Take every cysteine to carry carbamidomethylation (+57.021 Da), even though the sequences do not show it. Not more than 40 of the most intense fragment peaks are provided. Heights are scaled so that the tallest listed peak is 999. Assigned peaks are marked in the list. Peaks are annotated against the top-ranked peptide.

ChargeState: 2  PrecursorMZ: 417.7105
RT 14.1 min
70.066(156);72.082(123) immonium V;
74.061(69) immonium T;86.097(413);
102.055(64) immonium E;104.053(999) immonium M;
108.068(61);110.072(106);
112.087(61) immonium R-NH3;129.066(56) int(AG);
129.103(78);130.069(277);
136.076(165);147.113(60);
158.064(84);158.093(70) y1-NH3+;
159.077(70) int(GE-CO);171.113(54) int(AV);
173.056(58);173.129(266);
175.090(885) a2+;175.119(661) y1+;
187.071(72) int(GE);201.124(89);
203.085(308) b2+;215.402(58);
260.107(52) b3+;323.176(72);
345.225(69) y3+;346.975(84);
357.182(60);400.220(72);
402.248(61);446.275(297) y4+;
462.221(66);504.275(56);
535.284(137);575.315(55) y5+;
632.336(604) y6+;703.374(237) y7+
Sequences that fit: {"MAGETAVR": 0.99}
Monoisotopic mass: 833.4065 Da; Mass error: -0.1 ppm; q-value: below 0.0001

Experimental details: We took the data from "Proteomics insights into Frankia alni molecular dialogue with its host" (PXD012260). The sample is from Frankia alni ACN14a. The sample: strain: ACN14a. Peptides were generated by digestion with trypsin. Tandem mass spectra were obtained on Q Exactive.